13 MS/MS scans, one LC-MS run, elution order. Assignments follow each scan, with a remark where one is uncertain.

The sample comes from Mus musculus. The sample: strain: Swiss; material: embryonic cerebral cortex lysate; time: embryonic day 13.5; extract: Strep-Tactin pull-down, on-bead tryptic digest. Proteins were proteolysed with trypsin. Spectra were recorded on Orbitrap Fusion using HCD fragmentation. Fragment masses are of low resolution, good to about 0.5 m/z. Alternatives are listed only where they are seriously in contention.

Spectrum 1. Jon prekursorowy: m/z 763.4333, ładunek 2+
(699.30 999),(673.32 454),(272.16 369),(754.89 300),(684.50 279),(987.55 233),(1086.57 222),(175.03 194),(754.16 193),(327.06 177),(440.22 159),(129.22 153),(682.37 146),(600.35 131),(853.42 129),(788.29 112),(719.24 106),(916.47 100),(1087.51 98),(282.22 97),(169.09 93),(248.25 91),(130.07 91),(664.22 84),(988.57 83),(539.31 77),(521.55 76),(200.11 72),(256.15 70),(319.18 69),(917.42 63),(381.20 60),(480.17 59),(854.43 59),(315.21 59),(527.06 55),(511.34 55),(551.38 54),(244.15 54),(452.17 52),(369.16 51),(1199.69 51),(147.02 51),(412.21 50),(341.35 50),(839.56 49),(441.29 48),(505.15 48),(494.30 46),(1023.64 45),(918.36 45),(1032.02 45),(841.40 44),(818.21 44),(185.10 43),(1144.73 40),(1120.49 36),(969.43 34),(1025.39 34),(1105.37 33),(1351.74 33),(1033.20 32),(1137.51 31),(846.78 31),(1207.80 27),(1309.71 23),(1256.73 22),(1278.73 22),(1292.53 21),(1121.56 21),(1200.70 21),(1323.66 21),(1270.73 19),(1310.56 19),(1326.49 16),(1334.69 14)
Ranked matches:
1. ASPALVAKDPGTVATK, probability 99%
Labelled peaks: {"673.32": "y_7", "684.50": "y_14²⁺", "987.55": "y_10", "1086.57": "y_11", "754.16": "parent-H2O²⁺", "327.06": "b_4", "440.22": "b_5", "600.35": "y_12²⁺", "853.42": "b_9", "788.29": "y_8", "916.47": "y_9", "1087.51": "y_11+i", "248.25": "y_2", "988.57": "y_10+i", "539.31": "b_6", "256.15": "b_3", "319.18": "y_3", "917.42": "y_9+i", "854.43": "b_9+i", "511.34": "a_6", "1199.69": "y_12", "147.02": "y_1", "412.21": "a_5", "441.29": "b_5+i", "494.30": "y_10²⁺", "969.43": "y_10-H2O", "1351.74": "a_15", "1278.73": "b_14", "1200.70": "y_12+i", "1270.73": "y_13"}

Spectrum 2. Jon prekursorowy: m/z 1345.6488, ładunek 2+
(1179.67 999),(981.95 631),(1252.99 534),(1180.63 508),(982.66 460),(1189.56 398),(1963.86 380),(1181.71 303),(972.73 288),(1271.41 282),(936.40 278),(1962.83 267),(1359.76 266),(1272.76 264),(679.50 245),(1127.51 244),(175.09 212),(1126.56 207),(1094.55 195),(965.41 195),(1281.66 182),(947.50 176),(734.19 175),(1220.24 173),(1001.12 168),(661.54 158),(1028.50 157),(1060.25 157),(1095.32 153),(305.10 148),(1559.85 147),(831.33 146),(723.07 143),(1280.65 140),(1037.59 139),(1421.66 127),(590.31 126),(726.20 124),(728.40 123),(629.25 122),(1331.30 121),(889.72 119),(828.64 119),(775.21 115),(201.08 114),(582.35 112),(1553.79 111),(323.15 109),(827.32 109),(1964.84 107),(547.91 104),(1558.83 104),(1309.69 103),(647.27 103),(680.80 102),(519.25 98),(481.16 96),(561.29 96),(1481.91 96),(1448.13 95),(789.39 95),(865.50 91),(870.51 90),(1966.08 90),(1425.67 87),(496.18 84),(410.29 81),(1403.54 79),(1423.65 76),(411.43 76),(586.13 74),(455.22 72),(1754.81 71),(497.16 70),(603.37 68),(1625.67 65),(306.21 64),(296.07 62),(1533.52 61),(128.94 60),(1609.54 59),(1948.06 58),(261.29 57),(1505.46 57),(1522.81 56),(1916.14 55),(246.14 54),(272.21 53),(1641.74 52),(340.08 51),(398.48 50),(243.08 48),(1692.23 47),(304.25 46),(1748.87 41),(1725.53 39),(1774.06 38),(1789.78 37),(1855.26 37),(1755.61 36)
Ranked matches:
1. GEPGGGPAELAPVGPDEKEKGAGAGGEEK, probability 90%
Labelled peaks: {"1252.99": "y_27²⁺", "1189.56": "b_14", "936.40": "b_11", "1272.76": "b_28²⁺ or y_13-NH3", "734.19": "b_9-H2O", "590.31": "y_6", "629.25": "y_7-H2O", "775.21": "y_9", "323.15": "b_4-H2O", "1558.83": "y_16", "647.27": "y_7", "519.25": "y_5", "865.50": "b_10", "455.22": "b_6", "1754.81": "y_18", "1916.14": "b_20", "1641.74": "b_18-NH3", "1755.61": "y_18+i"}

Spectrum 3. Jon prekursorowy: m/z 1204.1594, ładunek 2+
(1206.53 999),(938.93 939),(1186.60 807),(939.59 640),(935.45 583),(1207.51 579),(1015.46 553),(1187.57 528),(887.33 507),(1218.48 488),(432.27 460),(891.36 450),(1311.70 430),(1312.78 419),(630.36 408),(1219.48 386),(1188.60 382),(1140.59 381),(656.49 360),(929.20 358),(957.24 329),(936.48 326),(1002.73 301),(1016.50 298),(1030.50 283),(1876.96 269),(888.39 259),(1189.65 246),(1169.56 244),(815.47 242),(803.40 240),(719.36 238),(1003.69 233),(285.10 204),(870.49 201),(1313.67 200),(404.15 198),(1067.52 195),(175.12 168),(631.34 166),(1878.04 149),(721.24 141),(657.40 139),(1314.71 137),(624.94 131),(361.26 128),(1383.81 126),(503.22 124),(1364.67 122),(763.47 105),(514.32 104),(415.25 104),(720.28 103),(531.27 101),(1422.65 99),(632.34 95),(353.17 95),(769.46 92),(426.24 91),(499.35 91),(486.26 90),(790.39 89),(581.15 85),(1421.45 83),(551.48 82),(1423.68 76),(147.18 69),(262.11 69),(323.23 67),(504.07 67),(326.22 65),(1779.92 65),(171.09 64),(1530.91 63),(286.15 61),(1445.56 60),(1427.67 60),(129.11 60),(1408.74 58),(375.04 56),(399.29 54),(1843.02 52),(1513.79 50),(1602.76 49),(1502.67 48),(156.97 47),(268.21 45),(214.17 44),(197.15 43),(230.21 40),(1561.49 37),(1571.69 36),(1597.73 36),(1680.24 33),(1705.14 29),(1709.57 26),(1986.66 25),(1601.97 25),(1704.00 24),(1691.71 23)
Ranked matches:
1. AVNFVPPGANVQHQGQHLRPLK, probability 90%
Labelled peaks: {"938.93": "y_17²⁺", "432.27": "b_4", "891.36": "y_7", "1876.96": "y_17 or b_18-H2O", "285.10": "b_3", "404.15": "a_4", "503.22": "a_5", "763.47": "y_6", "514.32": "b_5-NH3", "415.25": "b_4-NH3", "531.27": "b_5", "147.18": "y_1", "1779.92": "y_16", "171.09": "b_2", "129.11": "y_1-H2O", "268.21": "b_3-NH3"}

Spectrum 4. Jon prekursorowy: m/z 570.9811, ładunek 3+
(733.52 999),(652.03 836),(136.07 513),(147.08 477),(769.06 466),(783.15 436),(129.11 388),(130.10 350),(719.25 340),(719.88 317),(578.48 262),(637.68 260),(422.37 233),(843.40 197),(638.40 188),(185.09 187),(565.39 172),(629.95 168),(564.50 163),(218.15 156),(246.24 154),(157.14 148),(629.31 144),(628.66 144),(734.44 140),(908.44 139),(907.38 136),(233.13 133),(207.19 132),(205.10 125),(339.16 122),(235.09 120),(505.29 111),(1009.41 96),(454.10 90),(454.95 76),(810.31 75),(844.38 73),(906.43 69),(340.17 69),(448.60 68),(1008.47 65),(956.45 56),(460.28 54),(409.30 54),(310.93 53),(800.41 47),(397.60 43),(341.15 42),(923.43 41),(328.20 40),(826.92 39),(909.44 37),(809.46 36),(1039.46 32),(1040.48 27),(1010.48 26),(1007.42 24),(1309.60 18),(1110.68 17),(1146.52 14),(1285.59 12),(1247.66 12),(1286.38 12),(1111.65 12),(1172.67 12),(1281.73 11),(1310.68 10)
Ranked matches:
1. KPIDQNLFAKM[Oxidation]YVK, probability 90%
2. RHGIRLGFMSFYVK, probability 5%
More than one peptide fits the precursor and some of the fragments.
Labelled peaks for the leading candidate: {"733.52": "b_12²⁺", "652.03": "b_11²⁺", "136.07": "imm(Y)", "147.08": "y_1", "783.15": "b_13²⁺", "129.11": "y_1-H2O", "578.48": "b_10²⁺", "246.24": "y_2", "629.31": "y_10²⁺", "205.10": "y_3²⁺", "339.16": "b_3", "505.29": "b_9-H2O²⁺", "454.10": "b_4", "956.45": "b_8", "409.30": "y_3", "809.46": "b_7"}

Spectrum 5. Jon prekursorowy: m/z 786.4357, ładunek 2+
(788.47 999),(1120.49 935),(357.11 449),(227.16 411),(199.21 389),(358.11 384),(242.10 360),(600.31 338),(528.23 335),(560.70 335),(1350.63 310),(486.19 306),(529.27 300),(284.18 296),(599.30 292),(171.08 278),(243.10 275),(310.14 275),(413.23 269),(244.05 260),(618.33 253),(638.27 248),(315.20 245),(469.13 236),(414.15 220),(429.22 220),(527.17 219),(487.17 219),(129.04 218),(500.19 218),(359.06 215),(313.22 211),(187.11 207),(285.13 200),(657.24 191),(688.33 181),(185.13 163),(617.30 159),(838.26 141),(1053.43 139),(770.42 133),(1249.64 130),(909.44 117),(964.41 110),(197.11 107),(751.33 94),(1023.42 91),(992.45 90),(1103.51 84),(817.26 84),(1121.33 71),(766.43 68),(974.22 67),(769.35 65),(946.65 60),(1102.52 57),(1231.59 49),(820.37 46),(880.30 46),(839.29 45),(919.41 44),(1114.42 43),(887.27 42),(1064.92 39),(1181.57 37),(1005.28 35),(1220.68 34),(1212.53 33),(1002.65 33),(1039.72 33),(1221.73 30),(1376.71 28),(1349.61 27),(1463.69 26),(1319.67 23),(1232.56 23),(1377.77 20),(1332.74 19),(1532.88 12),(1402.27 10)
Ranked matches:
1. ENM[Oxidation]KAVLIGMKPPK, probability 90%
Labelled peaks: {"227.16": "y_2-NH3 or b_2-NH3", "600.31": "y_5", "244.05": "b_2 or y_2", "469.13": "y_4", "527.17": "y_10²⁺", "129.04": "y_1-H2O", "657.24": "y_6", "1053.43": "y_10", "770.42": "y_7", "1103.51": "b_10", "1231.59": "b_11", "1181.57": "y_11", "1232.56": "b_11+i"}

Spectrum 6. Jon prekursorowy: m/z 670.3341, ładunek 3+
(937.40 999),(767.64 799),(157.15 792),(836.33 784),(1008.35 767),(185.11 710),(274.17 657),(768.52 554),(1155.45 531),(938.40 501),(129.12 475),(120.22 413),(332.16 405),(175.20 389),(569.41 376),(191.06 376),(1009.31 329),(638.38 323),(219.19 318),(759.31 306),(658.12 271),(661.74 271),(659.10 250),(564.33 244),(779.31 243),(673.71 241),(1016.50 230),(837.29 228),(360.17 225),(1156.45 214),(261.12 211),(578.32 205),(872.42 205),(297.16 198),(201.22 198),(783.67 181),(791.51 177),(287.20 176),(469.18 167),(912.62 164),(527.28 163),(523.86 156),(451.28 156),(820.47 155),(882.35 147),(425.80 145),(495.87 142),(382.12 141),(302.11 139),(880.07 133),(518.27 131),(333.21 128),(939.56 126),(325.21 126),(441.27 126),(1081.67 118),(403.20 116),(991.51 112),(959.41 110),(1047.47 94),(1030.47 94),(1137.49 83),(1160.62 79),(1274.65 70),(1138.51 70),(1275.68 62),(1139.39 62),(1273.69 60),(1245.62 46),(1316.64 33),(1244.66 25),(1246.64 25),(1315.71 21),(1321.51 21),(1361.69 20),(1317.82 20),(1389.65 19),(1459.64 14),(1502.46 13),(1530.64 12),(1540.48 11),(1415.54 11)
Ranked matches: unidentified

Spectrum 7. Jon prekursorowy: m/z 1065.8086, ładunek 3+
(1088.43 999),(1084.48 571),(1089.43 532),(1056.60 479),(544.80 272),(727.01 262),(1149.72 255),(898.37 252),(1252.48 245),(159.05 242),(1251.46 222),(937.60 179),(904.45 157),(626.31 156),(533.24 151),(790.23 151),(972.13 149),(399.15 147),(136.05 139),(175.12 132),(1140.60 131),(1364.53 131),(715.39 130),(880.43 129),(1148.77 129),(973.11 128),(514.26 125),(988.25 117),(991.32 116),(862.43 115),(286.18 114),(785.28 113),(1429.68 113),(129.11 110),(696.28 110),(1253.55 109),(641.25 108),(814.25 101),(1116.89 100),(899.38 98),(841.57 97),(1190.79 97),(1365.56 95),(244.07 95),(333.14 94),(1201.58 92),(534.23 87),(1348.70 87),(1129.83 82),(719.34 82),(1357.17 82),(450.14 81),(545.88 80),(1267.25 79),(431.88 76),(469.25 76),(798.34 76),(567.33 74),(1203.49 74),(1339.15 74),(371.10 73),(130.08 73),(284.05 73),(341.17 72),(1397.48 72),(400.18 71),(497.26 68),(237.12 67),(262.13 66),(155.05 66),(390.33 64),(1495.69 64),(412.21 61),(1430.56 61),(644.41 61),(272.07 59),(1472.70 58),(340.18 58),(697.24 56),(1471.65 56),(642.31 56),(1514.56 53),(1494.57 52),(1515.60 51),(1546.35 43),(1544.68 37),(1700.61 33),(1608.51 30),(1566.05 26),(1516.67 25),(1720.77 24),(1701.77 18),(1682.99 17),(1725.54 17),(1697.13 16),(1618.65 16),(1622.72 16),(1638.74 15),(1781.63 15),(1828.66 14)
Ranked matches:
1. GRGGAPAETTWPGEGAGGDGYYPSGGAWAEASR, probability 99%
Labelled peaks: {"1088.43": "y_11", "1084.48": "b_11", "1089.43": "y_11+i", "1056.60": "y_22²⁺", "544.80": "y_11²⁺", "1149.72": "y_23²⁺", "898.37": "b_10", "159.05": "imm(W)", "1251.46": "y_12", "904.45": "y_9", "626.31": "y_12²⁺", "533.24": "y_5", "790.23": "y_7", "399.15": "b_5", "136.05": "imm(Y)", "175.12": "y_1", "1140.60": "y_23-H2O²⁺", "880.43": "b_10-H2O", "991.32": "y_10", "696.28": "b_8", "899.38": "b_10+i", "244.07": "y_2-H2O", "333.14": "y_3", "719.34": "y_6", "450.14": "b_10²⁺", "567.33": "b_7", "1203.49": "b_26²⁺", "284.05": "b_7²⁺", "1397.48": "y_13-NH3", "262.13": "y_2", "1495.69": "b_16", "1472.70": "y_14+i", "697.24": "b_8+i", "1471.65": "y_14", "1700.61": "y_17", "1701.77": "y_17+i", "1781.63": "b_20", "1828.66": "y_19"}

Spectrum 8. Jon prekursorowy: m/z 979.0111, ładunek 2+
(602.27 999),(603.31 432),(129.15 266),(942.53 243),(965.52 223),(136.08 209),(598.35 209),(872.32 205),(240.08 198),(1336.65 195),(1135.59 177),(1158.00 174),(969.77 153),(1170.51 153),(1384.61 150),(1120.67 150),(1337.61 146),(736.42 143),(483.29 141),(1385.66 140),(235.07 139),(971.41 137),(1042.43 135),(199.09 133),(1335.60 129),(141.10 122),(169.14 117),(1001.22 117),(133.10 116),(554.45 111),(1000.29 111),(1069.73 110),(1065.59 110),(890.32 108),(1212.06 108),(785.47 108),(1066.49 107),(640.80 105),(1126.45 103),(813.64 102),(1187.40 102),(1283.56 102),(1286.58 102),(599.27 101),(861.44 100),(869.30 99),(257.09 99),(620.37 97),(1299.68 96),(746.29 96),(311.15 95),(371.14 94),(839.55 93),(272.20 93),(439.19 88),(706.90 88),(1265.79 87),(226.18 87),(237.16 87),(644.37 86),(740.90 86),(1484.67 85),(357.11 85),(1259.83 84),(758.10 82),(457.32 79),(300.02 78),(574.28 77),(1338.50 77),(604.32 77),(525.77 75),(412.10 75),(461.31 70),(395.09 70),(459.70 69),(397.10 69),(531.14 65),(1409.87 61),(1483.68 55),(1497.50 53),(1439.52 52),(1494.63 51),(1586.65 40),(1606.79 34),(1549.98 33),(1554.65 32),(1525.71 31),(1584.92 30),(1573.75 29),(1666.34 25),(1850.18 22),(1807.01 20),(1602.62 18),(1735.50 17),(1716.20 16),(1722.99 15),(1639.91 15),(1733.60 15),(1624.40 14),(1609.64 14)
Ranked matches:
1. SM[Oxidation]PAGLTLQAVSPQSLQGR, probability 90%
Labelled peaks: {"872.32": "y_8", "969.77": "parent-H2O²⁺", "1170.51": "y_11", "1384.61": "y_13", "1385.66": "y_13+i", "235.07": "b_2", "971.41": "y_9", "1042.43": "y_10", "785.47": "y_7", "813.64": "y_16²⁺", "1283.56": "y_12", "1484.67": "b_15", "1554.65": "y_15"}

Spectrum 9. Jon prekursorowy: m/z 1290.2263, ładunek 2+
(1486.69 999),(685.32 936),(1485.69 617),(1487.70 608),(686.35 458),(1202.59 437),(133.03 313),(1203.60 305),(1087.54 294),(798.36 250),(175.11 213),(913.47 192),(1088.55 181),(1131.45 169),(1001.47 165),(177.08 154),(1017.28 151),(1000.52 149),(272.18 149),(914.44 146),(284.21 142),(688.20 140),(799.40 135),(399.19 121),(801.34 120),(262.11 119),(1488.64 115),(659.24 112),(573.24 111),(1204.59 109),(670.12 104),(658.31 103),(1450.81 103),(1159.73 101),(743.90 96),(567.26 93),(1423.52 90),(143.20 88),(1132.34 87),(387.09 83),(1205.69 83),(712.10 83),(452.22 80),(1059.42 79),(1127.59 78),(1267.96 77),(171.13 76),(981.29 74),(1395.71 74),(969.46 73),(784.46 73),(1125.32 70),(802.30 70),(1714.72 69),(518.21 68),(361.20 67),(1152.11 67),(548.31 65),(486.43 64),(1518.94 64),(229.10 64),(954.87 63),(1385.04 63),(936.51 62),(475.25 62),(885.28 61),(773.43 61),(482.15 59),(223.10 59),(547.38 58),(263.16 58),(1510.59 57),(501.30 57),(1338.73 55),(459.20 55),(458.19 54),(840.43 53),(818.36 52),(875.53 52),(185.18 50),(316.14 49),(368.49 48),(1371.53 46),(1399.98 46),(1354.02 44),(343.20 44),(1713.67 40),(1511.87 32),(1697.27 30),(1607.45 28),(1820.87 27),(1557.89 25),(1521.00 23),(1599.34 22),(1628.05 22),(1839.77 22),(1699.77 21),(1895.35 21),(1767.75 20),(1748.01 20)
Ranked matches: unknown

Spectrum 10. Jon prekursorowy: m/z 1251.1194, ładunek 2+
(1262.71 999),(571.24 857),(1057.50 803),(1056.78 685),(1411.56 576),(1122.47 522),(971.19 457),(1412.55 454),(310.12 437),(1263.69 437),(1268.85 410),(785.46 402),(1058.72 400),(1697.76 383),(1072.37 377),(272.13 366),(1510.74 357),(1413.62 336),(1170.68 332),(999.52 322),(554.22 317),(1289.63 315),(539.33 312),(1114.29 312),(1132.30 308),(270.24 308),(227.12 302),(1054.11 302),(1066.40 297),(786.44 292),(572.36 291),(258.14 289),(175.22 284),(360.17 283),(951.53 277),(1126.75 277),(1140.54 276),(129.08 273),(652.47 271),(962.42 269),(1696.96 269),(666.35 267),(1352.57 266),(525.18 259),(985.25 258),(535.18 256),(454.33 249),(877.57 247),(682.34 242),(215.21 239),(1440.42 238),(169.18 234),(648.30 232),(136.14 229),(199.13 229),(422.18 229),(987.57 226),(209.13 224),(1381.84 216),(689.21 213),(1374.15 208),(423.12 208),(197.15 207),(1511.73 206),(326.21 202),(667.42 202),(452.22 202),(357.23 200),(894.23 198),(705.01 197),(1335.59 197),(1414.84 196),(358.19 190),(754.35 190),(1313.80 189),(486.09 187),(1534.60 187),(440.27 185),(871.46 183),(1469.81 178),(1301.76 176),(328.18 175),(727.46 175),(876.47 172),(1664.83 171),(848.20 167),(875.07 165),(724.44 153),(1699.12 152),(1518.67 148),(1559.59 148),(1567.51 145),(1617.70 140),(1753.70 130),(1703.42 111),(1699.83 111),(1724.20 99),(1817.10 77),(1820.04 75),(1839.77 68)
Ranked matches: not identified

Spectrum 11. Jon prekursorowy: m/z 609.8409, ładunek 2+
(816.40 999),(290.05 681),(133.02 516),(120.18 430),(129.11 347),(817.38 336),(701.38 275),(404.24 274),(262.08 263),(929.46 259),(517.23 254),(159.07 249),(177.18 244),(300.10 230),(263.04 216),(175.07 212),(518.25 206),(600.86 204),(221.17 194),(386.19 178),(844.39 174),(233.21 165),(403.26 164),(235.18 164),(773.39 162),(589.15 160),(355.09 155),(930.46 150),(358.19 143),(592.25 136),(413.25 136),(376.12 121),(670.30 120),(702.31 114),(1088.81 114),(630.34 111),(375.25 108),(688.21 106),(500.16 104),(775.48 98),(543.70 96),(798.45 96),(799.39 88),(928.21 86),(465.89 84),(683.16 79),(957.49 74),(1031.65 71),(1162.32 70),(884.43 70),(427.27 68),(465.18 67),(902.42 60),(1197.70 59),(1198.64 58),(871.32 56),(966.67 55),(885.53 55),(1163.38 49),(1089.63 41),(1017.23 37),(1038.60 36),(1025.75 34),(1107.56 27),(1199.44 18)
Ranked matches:
1. FRAAQKNIDR, probability 95%
Labelled peaks: {"816.40": "b_7", "290.05": "y_2", "817.38": "b_7+i", "929.46": "b_8", "517.23": "y_4", "175.07": "y_1", "600.86": "parent-H2O²⁺", "386.19": "y_3-NH3", "844.39": "y_7", "403.26": "y_3", "773.39": "y_6", "930.46": "b_8+i", "358.19": "b_3-NH3", "375.25": "b_3", "500.16": "y_4-NH3", "798.45": "b_7-H2O", "465.18": "b_8²⁺"}

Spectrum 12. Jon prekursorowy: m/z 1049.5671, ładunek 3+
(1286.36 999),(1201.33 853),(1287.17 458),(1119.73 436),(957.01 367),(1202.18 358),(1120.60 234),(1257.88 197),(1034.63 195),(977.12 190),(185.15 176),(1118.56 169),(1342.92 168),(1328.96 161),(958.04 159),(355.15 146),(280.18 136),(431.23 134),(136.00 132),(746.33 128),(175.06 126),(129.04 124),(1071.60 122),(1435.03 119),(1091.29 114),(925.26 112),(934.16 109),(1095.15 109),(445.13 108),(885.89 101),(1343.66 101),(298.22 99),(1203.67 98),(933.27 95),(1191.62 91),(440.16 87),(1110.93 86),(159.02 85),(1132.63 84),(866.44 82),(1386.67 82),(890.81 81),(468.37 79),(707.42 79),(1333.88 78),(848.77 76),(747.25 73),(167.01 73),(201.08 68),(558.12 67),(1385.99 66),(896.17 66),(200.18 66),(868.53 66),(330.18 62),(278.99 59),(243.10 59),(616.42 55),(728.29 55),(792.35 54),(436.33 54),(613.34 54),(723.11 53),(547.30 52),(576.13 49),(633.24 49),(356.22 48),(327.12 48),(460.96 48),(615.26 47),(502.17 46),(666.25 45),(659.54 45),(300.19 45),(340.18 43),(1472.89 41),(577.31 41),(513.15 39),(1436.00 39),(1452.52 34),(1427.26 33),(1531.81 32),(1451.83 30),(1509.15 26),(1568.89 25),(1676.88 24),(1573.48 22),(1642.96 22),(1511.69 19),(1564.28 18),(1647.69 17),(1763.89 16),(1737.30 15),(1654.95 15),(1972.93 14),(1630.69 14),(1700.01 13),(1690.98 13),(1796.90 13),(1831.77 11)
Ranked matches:
1. YDPSIGIYGLDFYVVLGRPGFSIADKKR, probability 90%
Labelled peaks: {"1286.36": "y_23²⁺", "1201.33": "y_21²⁺", "1119.73": "y_20²⁺", "957.01": "y_26³⁺", "1257.88": "y_22²⁺", "1034.63": "y_18²⁺", "977.12": "y_17²⁺", "1118.56": "y_10", "1342.92": "y_24²⁺", "431.23": "y_3", "136.00": "imm(Y)", "746.33": "b_7", "175.06": "y_1", "1435.03": "y_26²⁺", "1091.29": "y_19²⁺", "445.13": "b_4-H2O", "1386.67": "y_25²⁺", "1333.88": "y_24-H2O²⁺", "747.25": "b_7+i", "558.12": "b_5-H2O", "278.99": "b_2", "728.29": "b_7-H2O", "723.11": "y_13²⁺", "576.13": "b_5", "633.24": "b_6", "615.26": "b_6-H2O", "666.25": "y_12²⁺", "1642.96": "y_15"}

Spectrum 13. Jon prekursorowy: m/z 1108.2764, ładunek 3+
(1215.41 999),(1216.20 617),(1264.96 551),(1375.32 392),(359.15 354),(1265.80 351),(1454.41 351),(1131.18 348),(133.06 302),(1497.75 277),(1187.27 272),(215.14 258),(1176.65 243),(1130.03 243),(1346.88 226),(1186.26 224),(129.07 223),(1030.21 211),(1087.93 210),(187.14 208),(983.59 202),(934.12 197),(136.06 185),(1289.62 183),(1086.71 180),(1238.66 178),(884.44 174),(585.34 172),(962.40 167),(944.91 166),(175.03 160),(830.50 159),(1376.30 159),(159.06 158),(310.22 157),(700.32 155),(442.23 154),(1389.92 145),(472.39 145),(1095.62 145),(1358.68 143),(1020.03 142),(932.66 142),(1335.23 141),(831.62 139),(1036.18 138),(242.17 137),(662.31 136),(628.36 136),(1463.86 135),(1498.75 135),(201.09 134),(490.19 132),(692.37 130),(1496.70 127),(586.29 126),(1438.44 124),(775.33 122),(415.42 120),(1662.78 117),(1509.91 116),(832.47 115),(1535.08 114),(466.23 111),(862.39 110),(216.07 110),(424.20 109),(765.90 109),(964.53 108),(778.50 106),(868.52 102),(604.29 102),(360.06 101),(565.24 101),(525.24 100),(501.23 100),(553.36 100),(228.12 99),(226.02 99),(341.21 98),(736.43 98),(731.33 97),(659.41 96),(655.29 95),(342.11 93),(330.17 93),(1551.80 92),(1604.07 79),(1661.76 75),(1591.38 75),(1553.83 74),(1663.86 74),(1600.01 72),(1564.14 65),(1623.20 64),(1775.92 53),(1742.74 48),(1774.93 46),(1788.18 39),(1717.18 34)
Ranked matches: no confident match